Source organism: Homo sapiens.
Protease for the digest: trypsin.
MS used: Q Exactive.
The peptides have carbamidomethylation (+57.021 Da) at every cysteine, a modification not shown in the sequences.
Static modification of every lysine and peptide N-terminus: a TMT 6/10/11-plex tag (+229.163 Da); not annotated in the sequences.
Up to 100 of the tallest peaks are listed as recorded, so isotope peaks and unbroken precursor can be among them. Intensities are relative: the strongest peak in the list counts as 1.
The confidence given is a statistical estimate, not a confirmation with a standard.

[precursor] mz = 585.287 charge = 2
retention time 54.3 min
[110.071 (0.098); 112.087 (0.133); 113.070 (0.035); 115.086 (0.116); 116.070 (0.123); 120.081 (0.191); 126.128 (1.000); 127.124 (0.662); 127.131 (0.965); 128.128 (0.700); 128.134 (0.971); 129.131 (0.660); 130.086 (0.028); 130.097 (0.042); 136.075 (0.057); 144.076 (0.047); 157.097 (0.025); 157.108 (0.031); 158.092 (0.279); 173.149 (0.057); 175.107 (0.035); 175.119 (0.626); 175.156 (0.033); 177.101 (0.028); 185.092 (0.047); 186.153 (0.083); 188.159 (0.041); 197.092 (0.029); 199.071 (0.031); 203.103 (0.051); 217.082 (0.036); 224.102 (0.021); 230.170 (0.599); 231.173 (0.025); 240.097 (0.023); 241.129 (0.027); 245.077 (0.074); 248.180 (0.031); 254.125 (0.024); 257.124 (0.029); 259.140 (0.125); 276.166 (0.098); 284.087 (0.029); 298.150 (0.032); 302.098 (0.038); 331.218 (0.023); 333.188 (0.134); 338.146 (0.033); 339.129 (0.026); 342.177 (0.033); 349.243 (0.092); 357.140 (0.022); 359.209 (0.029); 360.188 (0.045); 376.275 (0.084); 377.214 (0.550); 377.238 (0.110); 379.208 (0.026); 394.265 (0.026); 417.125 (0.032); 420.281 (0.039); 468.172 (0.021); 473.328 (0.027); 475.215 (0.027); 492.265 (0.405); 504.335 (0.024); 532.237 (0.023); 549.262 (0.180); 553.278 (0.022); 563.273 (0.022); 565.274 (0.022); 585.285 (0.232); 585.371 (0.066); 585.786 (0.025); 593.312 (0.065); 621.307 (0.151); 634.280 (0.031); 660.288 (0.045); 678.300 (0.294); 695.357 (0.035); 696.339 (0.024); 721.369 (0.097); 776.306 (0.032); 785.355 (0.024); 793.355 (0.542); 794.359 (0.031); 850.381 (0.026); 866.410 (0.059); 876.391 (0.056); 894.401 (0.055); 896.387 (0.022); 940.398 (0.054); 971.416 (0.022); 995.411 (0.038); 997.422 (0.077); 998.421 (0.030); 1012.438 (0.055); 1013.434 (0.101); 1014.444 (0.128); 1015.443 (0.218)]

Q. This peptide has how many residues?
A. It contains 8 residues.

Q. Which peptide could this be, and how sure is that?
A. FDQ(+0.98)GDTTR (prob. 99%)

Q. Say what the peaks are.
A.
175.119  y1
276.166  y2
377.214  y3
549.262  y5
678.300  y6
377.238  b1
492.265  b2
621.307  b3
793.355  b5
894.401  b6
157.108  y1-H2O
158.092  y1-NH3
259.140  y2-NH3
360.188  y3-NH3
475.215  y4-NH3
532.237  y5-NH3
660.288  y6-H2O
776.306  y7-NH3
876.391  b6-H2O
349.243  a1
593.312  a3
866.410  a6
585.285  precursor(2+)
175.107  int. TT-CO
185.092  int. TT-H2O
199.071  int. DT-H2O
203.103  int. TT
217.082  int. DT
245.077  int. DQ(+0.98)
302.098  int. DQ(+0.98)G
417.125  int. DQ(+0.98)GD
112.087  R-NH3 immonium
120.081  F immonium
230.170  cleaved tag
126.128  tag reporter
127.124  tag reporter
127.131  tag reporter
128.128  tag reporter
128.134  tag reporter
129.131  tag reporter
231.173  cleaved tag 13C
585.786  precursor(2+) 13C
794.359  b5 13C

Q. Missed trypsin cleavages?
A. No missed cleavages.